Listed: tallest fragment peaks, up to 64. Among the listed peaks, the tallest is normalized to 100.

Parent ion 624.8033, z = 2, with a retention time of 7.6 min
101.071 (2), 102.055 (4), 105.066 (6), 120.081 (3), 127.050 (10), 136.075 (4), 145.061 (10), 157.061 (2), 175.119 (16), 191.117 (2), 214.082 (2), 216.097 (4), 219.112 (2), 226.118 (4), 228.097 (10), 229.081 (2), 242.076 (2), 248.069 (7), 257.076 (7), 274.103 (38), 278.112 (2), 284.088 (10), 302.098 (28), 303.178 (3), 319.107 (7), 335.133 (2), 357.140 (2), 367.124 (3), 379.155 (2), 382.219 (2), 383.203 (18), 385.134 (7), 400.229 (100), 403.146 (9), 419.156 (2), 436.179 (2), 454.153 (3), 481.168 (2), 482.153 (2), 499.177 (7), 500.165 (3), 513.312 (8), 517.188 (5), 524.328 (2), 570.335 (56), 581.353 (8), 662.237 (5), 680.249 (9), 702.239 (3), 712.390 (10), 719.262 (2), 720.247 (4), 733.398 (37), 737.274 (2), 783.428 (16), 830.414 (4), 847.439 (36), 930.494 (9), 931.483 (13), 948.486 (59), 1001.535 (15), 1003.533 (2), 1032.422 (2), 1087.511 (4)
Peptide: SC[+57.0215]AFAMGHLVR
Conf.: 90%
Not ruled out: none
Calculated monoisotopic mass: 1247.5903 Da; Explained intensity: 14%; Bonds covered: 7 of 10; Measured neutral mass: 1247.592 Da
Interpreted peaks:
120.08: imm(F)
175.12: y1
248.07: b2
319.11: b3
524.33: y4
581.35: y5
712.39: y6
783.43: y7
930.49: y8
1001.54: y9

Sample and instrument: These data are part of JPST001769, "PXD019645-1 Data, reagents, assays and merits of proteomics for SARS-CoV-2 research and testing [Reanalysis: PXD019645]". Digestion of the proteins employed trypsin. Spectra were acquired on Orbitrap Fusion Lumos.